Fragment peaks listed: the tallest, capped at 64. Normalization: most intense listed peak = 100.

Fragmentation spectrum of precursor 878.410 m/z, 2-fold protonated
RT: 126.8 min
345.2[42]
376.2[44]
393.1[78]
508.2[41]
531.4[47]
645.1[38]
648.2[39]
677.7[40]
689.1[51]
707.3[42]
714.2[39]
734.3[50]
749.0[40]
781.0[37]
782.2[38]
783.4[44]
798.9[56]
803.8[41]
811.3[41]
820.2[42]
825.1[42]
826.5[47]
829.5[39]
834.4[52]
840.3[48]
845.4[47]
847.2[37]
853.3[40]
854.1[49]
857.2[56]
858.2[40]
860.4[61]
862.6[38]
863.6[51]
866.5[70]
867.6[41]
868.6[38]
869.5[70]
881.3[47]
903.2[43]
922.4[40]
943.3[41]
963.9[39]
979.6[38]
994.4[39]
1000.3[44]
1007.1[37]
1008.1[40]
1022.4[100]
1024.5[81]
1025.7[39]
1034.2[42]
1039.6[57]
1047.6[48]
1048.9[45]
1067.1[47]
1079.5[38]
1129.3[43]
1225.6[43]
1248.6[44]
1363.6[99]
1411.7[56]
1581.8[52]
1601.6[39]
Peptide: [+229.1629]-DGETGWFPEDFAR, probability 0.99
Calculated monoisotopic mass: 1754.8103 Da; Share of listed intensity explained: 27%; Backbone bonds with an ion: 8 of 12; Protein: Rho guanine nucleotide exchange factor 16 (ARHGEF16, Q5VV41); Measured neutral mass: 1754.805 Da; Stretches of unproven order: G2-E3, T4-G5, P8-E9, F11-A12
Explained peaks: b1+ 345.2, y3+ 393.1, y4+ 508.2, b3+ 531.4, b5+ 689.1, y6+ 734.3, parent-H2O++ 869.5, y7+ 881.3, b7+ 1022.4, y10+ 1225.6, b9+ 1248.6, b10+ 1363.6, y12+ 1411.7, b12+ 1581.8

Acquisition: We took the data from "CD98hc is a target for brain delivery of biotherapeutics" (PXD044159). The sample is from Homo sapiens. Protease: trypsin. These are CID spectra acquired on Orbitrap Fusion. The fragment scans are low resolution (about ±0.5 m/z).